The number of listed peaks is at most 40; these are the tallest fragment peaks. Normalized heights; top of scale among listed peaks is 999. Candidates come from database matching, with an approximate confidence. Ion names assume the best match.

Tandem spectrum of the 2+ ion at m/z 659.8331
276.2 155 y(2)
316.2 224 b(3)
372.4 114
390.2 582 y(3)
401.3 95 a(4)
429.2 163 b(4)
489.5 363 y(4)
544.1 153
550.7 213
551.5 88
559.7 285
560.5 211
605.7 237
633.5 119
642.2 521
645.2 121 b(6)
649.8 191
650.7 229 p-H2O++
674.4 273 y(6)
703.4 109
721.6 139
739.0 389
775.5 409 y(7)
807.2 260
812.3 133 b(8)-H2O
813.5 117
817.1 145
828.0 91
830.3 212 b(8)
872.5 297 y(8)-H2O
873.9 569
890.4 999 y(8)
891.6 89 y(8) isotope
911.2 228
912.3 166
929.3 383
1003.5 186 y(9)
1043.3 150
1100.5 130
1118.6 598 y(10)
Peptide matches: {"SIDIDTNAVNTR": 0.99}
Chemical formula: C53H91N17O22
Error: -0.6 ppm
Explained intensity: 51%
Backbone bonds with an ion: 8 of 11
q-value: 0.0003
Measured neutral mass: 1317.652 Da
Stretches of unproven order: S1-I2, N7-A8, T11-R12

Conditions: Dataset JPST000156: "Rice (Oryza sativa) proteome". Sample from Oryza sativa. Sample details: material: undifferentiated cultured cells; extract: tryptic digest. Protease used: trypsin. Instrument | LTQ Orbitrap. Fragment m/z values are accurate only to about 0.5.